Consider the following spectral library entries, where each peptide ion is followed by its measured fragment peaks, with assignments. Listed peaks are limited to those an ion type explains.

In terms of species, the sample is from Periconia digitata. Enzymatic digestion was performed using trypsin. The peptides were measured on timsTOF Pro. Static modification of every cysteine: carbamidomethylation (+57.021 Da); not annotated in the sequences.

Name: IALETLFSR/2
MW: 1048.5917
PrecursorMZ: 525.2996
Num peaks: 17
314.1700 3 int. ALE
409.2210 5 y(3)+
415.2170 4 int. ALET
424.2390 2 y(7)-H2O++
427.2480 3 b(4)+
433.2320 2 y(7)++
460.2480 2 y(8)-NH3++
510.2910 2 b(5)-H2O+
522.2990 8 y(4)+
528.3010 2 b(5)+
623.3460 40 y(5)+
734.3810 3 y(6)-H2O+
752.3900 83 y(6)+
847.4620 5 y(7)-H2O+
865.4730 100 y(7)+
918.5000 2 y(8)-H2O+
936.5130 78 y(8)+
Reliability: confident, 99%

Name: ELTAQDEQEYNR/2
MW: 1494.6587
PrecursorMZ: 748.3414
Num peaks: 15
289.1560 12 y(2)+
397.2080 12 b(4)-H2O+
452.2220 9 y(3)+
543.2770 6 b(5)+
581.2610 29 y(4)+
627.2680 20 y(10)++
692.2950 7 y(5)-NH3+
709.3280 26 y(5)+
838.3660 32 y(6)+
936.3730 14 y(7)-NH3+
953.3890 100 y(7)+
1063.4480 5 y(8)-H2O+
1081.4500 67 y(8)+
1152.4750 72 y(9)+
1253.5210 22 y(10)+
Reliability: probable, 90%

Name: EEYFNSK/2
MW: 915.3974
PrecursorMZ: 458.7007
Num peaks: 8
331.1580 21 y(3)-NH3+
348.1850 34 y(3)+
404.1500 7 b(3)-H2O+
425.1850 7 int. YFN
495.2530 96 y(4)+
641.2940 10 y(5)-NH3+
658.3150 100 y(5)+
769.3470 18 y(6)-H2O+
Reliability: probable, 95%